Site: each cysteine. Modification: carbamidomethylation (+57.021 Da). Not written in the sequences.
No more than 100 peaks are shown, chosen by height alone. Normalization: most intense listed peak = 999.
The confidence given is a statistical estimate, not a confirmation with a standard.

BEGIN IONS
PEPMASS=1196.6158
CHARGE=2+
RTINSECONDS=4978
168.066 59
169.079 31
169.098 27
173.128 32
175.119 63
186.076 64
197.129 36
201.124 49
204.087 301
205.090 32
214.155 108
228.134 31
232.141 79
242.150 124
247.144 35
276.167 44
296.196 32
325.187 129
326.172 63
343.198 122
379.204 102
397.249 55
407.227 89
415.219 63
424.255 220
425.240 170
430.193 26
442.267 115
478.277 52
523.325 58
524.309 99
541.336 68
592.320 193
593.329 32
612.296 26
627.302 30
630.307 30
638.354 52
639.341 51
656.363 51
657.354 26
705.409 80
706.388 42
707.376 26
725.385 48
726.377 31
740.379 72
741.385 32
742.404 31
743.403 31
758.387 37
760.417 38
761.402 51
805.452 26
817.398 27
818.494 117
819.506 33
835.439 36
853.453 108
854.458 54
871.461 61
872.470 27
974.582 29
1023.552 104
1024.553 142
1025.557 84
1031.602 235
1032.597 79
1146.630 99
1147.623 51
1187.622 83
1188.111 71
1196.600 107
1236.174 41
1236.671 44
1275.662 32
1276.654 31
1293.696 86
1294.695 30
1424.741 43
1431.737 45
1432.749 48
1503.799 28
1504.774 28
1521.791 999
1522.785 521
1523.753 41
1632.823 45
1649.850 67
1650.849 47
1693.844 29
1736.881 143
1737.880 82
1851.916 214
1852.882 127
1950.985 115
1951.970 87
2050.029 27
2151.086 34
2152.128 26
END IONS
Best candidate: QITVVDSQPMFDGGVLINVFGR
Confidence in the match: near certain
Modified residues: none
Error: -3.6 ppm
Matched intensity: 71%
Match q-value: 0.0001
Protein match: NTF2-related export protein (PSYICH_LOCUS1654, A0A9P0CFF6)
Species: Psylliodes chrysocephalus
Identified fragments: 1521.79 y14, 1522.79 y14 isotope, 1031.60 y10, 424.26 b4-H2O, 1851.92 y17, 592.32 y5, 425.24 b4-NH3, 1736.88 y16, 325.19 b3-H2O, 242.15 b2, 343.20 b3, 818.49 y7, 442.27 b4, 1950.99 y18, 214.16 a2, 853.45 b8-H2O, 379.20 y3, 1146.63 y11, 524.31 b5-NH3, 1293.70 y12, 1187.62 precursor-H2O++, 1737.88 y16 isotope, 705.41 y6, 1032.60 y10 isotope, 232.14 y2, 541.34 b5, 1649.85 y15, 326.17 b3-NH3, 415.22 TVVD internal, 175.12 y1, 871.46 b8, 523.33 b5-H2O, 854.46 b8-H2O isotope, 478.28 y4, 638.35 b6-H2O, 639.34 b6-NH3, 761.40 y14++, 1147.62 y11 isotope, 656.36 b6, 201.12 TV internal, 725.39 b7-H2O, 1650.85 y15 isotope, 1632.82 y15-NH3, 1424.74 y13, 247.14 VF internal, 2151.09 y20, 593.33 y5 isotope, 173.13 TV-CO internal, 228.13 IN internal, 726.38 b7-NH3, 1294.70 y12 isotope, 974.58 y9, 1504.77 y14-NH3, 872.47 b8 isotope, 2050.03 y19, 430.19 VDSQ internal

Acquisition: Biological source: Psylliodes chrysocephalus. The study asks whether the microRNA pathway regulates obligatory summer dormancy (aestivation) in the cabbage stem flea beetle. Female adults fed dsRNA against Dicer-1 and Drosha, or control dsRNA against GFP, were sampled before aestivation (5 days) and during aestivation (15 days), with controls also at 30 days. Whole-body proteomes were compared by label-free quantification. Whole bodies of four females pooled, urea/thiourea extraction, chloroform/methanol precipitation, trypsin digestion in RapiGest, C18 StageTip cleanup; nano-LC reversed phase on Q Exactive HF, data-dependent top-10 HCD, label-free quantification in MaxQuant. Experimental condition: material: whole body, adult females (pool of 4). The proteins had been digested by trypsin. Fragmentation used: HCD.